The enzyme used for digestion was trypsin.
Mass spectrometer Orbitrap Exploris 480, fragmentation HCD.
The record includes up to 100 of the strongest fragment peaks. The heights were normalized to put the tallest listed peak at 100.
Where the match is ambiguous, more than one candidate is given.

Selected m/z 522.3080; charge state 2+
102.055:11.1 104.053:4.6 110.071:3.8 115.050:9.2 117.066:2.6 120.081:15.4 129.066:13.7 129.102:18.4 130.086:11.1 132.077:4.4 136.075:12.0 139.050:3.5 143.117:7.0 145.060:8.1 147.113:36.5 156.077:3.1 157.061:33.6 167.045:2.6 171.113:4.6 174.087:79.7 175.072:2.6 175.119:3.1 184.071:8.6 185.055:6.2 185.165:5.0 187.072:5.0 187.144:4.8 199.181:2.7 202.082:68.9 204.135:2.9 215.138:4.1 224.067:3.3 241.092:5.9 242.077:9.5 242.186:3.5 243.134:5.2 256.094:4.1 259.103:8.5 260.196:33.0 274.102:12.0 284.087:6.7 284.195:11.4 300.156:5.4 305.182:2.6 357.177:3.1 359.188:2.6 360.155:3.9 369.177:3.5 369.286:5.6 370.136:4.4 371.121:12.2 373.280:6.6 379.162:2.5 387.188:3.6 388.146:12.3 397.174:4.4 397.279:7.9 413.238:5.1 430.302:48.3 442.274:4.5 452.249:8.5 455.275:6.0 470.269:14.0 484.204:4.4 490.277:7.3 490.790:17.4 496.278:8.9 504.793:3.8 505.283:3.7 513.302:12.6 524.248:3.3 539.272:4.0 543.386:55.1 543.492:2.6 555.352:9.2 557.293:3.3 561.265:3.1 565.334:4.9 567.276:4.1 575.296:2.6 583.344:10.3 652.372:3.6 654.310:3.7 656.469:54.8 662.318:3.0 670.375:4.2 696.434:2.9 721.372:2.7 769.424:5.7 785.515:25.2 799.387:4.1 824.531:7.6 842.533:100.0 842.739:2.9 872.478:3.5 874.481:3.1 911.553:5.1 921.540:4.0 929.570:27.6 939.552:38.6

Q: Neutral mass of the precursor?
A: From (m/z − 1.00728) × 2 we get 1042.601 Da.

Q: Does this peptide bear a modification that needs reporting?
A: No, there is none to report.

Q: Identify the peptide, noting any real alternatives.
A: NSGEILGIIK
Probability correct: 0.99

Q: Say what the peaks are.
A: [(102.055, "imm E"), (117.066, "int. SG-CO"), (129.102, "y_1-H2O"), (130.086, "y_1-NH3"), (143.117, "int. LG-CO"), (145.060, "int. SG"), (147.113, "y_1"), (171.113, "int. LG"), (174.087, "a_2"), (184.071, "b_2-H2O"), (185.055, "b_2-NH3"), (187.072, "int. GE"), (202.082, "b_2"), (215.138, "int. EI-CO"), (241.092, "b_3-H2O"), (242.077, "b_3-NH3"), (242.186, "y_2-H2O"), (243.134, "int. EI"), (256.094, "int. SGE-H2O"), (259.103, "b_3"), (260.196, "y_2"), (274.102, "int. SGE"), (284.195, "int. ILG"), (300.156, "int. GEI"), (370.136, "b_4-H2O"), (371.121, "b_4-NH3"), (373.280, "y_3"), (387.188, "int. SGEI"), (388.146, "b_4"), (397.279, "int. ILGI"), (413.238, "int. GEIL"), (430.302, "y_4"), (484.204, "b_5-NH3"), (513.302, "precursor-H2O^2+"), (543.386, "y_5"), (654.310, "b_7-NH3"), (656.469, "y_6"), (785.515, "y_7"), (824.531, "y_8-H2O"), (842.533, "y_8"), (911.553, "y_9-H2O"), (929.570, "y_9")]

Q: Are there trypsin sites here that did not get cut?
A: No.

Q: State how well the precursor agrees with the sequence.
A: The computed m/z is 522.3084; the error is therefore -0.8 ppm.

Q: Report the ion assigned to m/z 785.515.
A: The m/z 785.515 peak is y_7, meaning the last 7 residues (EILGIIK), charge 1+.

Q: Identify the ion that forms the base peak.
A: The signal at m/z 842.533 corresponds to y_8, namely the last 8 residues (GEILGIIK), charge 1+.